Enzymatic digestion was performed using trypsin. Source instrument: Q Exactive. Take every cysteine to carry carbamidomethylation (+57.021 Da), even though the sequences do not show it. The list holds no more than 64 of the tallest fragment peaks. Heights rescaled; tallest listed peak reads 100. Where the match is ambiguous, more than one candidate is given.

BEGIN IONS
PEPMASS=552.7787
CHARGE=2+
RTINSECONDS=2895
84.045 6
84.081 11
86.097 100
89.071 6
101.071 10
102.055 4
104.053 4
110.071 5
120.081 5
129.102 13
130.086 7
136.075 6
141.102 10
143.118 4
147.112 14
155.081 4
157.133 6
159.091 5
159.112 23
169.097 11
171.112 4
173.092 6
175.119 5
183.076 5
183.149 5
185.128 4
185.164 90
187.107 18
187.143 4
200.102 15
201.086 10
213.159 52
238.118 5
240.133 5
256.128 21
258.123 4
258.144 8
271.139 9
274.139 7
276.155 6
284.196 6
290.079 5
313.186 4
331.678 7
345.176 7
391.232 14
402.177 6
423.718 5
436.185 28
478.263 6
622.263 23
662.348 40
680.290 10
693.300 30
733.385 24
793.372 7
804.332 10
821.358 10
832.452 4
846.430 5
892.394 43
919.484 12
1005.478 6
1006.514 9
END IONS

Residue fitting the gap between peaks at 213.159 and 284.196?
The gap is 71.037, which matches alanine (A), residue mass 71.037.

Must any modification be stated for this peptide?
No, none to report.

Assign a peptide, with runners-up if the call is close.
VLAQAWCEK
ID confidence: secure

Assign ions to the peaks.
84.05 = immonium E-H2O, 84.08 = immonium K-NH3, 86.10 = immonium L/I, 101.07 = immonium Q, 102.06 = immonium E, 129.10 = y_1-H2O+, 130.09 = y_1-NH3+, 147.11 = y_1+, 157.13 = int(LA-CO), 159.09 = immonium W, 185.13 = int(LA), 185.16 = a_2+, 200.10 = int(AQ), 213.16 = b_2+, 258.12 = int(AW), 258.14 = y_2-H2O+, 271.14 = int(AQA), 276.16 = y_2+, 284.20 = b_3+, 290.08 = int(CE), 313.19 = int(LAQ), 402.18 = y_6-H2O++, 436.19 = y_3+, 622.26 = y_4+, 693.30 = y_5+, 804.33 = y_6-NH3+, 821.36 = y_6+, 892.39 = y_7+, 1005.48 = y_8+

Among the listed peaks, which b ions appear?
b2 and b3.

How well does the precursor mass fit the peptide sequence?
Theoretical m/z = 552.7790, thus error = -0.5 ppm.

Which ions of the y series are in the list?
y1, y2, y3, y4, y5, y6, y7 and y8.

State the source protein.
N-acetylneuraminate lyase (npl, A0A671X4G8), residues 69 to 77.